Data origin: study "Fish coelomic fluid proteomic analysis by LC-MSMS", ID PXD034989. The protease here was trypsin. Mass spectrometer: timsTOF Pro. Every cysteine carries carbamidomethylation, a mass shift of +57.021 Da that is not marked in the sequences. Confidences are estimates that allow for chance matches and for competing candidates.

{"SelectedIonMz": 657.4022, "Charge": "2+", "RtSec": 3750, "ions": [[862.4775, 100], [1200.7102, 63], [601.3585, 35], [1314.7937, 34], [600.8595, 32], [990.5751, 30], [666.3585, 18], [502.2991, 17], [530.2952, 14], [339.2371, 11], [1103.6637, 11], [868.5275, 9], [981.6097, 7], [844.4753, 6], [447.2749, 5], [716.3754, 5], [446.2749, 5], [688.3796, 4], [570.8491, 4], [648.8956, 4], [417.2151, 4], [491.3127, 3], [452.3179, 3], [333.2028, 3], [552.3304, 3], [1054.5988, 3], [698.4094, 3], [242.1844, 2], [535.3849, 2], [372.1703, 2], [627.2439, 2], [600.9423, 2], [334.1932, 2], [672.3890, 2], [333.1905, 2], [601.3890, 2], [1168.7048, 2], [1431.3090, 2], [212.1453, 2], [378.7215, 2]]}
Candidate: IPLKPVYGLWK
Probability: 99%
Alternatives: n/a
Modified residues: none | Monoisotopic mass: 1312.7907 Da | Observed mass: 1312.790 Da | Order not shown by the fragments: P5-V6, Y7-G8, W10-K11
Explained peaks: internal-LK at 242.1844; y2 at 333.1905; internal-PLK at 339.2371; internal-PVYG at 417.2151; y3 at 446.2749; b4 at 452.3179; b9^2+ at 491.3127; internal-PVYGL at 530.2952; y9^2+ at 552.3304; y10^2+ at 600.8595; y10^2+ isotope at 601.3585; y5 at 666.3585; internal-PVYGLW at 716.3754; y7 at 862.4775; b8 at 868.5275; b9 at 981.6097; y8 at 990.5751; y9 at 1103.6637; y10 at 1200.7102